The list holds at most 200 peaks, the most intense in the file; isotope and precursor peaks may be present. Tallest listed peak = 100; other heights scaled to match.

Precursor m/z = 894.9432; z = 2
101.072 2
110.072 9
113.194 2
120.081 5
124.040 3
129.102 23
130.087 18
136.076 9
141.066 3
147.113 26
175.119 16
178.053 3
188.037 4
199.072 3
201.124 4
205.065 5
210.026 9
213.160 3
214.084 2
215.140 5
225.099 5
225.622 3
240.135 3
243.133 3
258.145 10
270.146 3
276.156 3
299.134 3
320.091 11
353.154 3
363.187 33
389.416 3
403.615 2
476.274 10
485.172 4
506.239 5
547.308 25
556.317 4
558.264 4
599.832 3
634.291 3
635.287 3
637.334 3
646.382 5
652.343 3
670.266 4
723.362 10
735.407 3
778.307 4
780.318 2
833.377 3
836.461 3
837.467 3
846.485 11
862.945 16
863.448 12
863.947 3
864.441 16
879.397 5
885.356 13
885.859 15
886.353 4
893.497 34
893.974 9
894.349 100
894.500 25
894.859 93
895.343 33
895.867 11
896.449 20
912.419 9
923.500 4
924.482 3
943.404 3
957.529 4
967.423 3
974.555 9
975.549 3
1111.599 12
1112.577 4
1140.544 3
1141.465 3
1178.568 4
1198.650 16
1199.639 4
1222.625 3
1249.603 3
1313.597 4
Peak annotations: 147.11 = y1+ | 276.16 = y2+ | 363.19 = y3+ | 476.27 = y4+ | 547.31 = y5+ | 646.38 = y6+ | 846.49 = y8+ | 974.56 = y9+ | 1111.60 = y10+ | 556.32 = y10++ | 1198.65 = y11+ | 599.83 = y11++ | 735.41 = y14++ | 205.07 = b2+ | 320.09 = b3+ | 943.40 = b9+ | 1313.60 = b13+ | 129.10 = y1-H2O+ | 130.09 = y1-NH3+ | 258.15 = y2-H2O+ | 957.53 = y9-NH3+ | 141.07 = b2-CH4SO+ | 879.40 = b9-CH4SO+ | 862.95 = precursor-CH4SO++ | 201.12 = int SL | 213.16 = int LV | 225.10 = int SH | 101.07 = imm(Q) | 110.07 = imm(H) | 863.45 = precursor-CH4SO++ M+1 | 863.95 = precursor-CH4SO++ M+2
Best candidate: GM[Oxidation]DASLSHQSLVALSEK
Assignment confidence: very strong, 99%
Error: -0.3 ppm; Matched intensity: 35%; Taxon: Homo sapiens; Measured neutral mass: 1787.872 Da; Order not fixed by the main ion series: G1-M2, A4-L6, S10-L11

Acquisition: Species sampled: Homo sapiens. Conditions of this sample: material: purified centrosomes; extract: centrosome fraction; method: nanoLC-MS/MS, Q Exactive. enzyme=trypsin. Frag. method: HCD.